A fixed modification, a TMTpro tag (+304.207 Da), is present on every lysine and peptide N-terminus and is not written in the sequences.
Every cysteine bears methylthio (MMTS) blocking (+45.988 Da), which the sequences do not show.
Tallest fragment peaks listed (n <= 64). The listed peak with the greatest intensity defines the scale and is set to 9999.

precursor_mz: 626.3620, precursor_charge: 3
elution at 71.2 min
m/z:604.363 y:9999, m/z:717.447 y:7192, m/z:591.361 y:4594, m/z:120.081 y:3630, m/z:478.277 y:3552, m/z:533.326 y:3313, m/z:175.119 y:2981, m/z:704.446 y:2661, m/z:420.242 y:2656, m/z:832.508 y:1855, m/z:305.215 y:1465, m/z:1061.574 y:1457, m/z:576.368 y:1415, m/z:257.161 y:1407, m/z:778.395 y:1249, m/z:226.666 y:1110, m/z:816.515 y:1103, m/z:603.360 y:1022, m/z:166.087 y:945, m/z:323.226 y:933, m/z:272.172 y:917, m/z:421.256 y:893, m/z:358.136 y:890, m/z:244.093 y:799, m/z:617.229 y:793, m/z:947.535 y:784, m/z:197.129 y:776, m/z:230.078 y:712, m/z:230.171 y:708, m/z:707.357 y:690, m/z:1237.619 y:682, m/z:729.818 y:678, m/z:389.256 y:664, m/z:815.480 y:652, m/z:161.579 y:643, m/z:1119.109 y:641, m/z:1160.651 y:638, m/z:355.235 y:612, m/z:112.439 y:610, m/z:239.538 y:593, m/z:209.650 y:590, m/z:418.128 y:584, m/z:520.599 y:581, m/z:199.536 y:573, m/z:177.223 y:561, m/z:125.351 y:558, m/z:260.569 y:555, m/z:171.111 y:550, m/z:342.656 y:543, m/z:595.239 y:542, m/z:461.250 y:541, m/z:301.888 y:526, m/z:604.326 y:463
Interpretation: DLALVNDQLLGFVR
Confidence: high
Could also be: none in contention
Mods: only the fixed ones; Chemical formula: C79[13C]7H142N20[15N]2O24; Calculated monoisotopic mass: 1876.0743 Da; Precursor mass error: -5.4 ppm; Cleavages seen: 12 of 13; Taxon: Homo sapiens
Labelled peaks:
m/z:604.363 y:9999 annotation:b3, m/z:717.447 y:7192 annotation:b4, m/z:591.361 y:4594 annotation:y5, m/z:120.081 y:3630 annotation:immonium F, m/z:478.277 y:3552 annotation:y4, m/z:533.326 y:3313 annotation:b2, m/z:175.119 y:2981 annotation:y1, m/z:704.446 y:2661 annotation:y6, m/z:420.242 y:2656 annotation:b1, m/z:832.508 y:1855 annotation:y7, m/z:305.215 y:1465 annotation:tag ion, m/z:1061.574 y:1457 annotation:y9, m/z:576.368 y:1415 annotation:a3, m/z:257.161 y:1407 annotation:y2-NH3, m/z:778.395 y:1249 annotation:unknown, m/z:226.666 y:1110 annotation:unknown, m/z:816.515 y:1103 annotation:b5, m/z:603.360 y:1022 annotation:unknown, m/z:166.087 y:945 annotation:unknown, m/z:323.226 y:933 annotation:unknown, m/z:272.172 y:917 annotation:unknown, m/z:421.256 y:893 annotation:y3, m/z:358.136 y:890 annotation:int(NDQ), m/z:244.093 y:799 annotation:int(DQ), m/z:617.229 y:793 annotation:unknown, m/z:947.535 y:784 annotation:y8, m/z:197.129 y:776 annotation:unknown, m/z:230.078 y:712 annotation:int(ND), m/z:230.171 y:708 annotation:unknown, m/z:707.357 y:690 annotation:unknown, m/z:1237.619 y:682 annotation:unknown, m/z:729.818 y:678 annotation:unknown, m/z:389.256 y:664 annotation:unknown, m/z:815.480 y:652 annotation:y7-NH3, m/z:161.579 y:643 annotation:unknown, m/z:1119.109 y:641 annotation:unknown, m/z:1160.651 y:638 annotation:y10, m/z:355.235 y:612 annotation:int(QLL), m/z:112.439 y:610 annotation:unknown, m/z:239.538 y:593 annotation:unknown, m/z:209.650 y:590 annotation:unknown, m/z:418.128 y:584 annotation:unknown, m/z:520.599 y:581 annotation:unknown, m/z:199.536 y:573 annotation:unknown, m/z:177.223 y:561 annotation:unknown, m/z:125.351 y:558 annotation:unknown, m/z:260.569 y:555 annotation:unknown, m/z:171.111 y:550 annotation:int(LG), m/z:342.656 y:543 annotation:unknown, m/z:595.239 y:542 annotation:unknown, m/z:461.250 y:541 annotation:y4-NH3, m/z:301.888 y:526 annotation:unknown, m/z:604.326 y:463 annotation:unknown

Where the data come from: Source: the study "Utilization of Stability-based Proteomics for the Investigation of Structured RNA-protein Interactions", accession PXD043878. This sample is of Homo sapiens origin. Conditions of this sample: strain: LNCaP; material: nuclear lysate. The peptides come from proteins digested with trypsin. The fragmentation method was HCD, and the measurements were made on Orbitrap Exploris 480.